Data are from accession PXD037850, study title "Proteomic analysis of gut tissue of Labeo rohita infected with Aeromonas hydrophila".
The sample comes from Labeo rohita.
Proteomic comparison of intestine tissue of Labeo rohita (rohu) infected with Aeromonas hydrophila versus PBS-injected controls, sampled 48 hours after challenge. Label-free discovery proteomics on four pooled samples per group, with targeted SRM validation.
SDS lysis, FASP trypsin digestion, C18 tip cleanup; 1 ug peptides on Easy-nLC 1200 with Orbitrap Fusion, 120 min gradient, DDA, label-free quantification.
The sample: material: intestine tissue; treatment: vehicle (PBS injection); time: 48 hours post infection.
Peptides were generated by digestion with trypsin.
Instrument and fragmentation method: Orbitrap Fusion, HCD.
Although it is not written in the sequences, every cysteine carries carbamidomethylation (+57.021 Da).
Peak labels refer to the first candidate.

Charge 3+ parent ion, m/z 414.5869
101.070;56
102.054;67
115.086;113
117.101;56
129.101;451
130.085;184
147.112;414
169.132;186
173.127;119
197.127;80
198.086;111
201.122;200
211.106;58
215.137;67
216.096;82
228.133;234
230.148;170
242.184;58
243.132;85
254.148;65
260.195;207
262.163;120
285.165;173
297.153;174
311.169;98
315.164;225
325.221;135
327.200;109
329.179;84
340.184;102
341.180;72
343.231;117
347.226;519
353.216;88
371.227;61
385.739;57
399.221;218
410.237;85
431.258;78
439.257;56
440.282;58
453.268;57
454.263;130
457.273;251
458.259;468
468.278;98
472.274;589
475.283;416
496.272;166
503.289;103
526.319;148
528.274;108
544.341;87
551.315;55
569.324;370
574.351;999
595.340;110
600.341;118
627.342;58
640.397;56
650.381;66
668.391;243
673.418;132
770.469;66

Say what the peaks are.
immonium Q at 101.070; immonium E at 102.054; y1-H2O at 129.101; y1-NH3 at 130.085; y1 at 147.112; PV-CO internal at 169.132; SL-CO internal at 173.127; PV internal at 197.127; QS-H2O internal at 198.086; SL internal at 201.122; LE-CO internal at 215.137; QS internal at 216.096; VQ internal at 228.133; b2 at 230.148; y2-H2O at 242.184; LE internal at 243.132; y2 at 260.195; b5(2+) at 285.165; VQS-H2O internal at 297.153; QSL-H2O internal at 311.169; VQS internal at 315.164; b3-H2O at 325.221; VVQ internal at 327.200; QSL internal at 329.179; LEP internal at 340.184; b3 at 343.231; y3 at 347.226; KLE-H2O internal at 353.216; KLE internal at 371.227; y7(2+) at 385.739; b8-H2O(2+) at 439.257; b4-H2O at 454.263; y4-H2O at 457.273; y4-NH3 at 458.259; KLEP internal at 468.278; b4 at 472.274; y4 at 475.283; b5-H2O at 551.315; b5 at 569.324; y5 at 574.351; a6 at 640.397; b6-H2O at 650.381; b6 at 668.391; y6 at 673.418; y7 at 770.469

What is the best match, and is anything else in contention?
TKLEPVVQSLK, probability 0.99

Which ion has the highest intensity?
m/z 574.351 is y5: the last 5 residues (VQSLK), charge 1+.

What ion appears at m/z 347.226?
m/z 347.226 represents y3, namely the last 3 residues (SLK), charge 1+.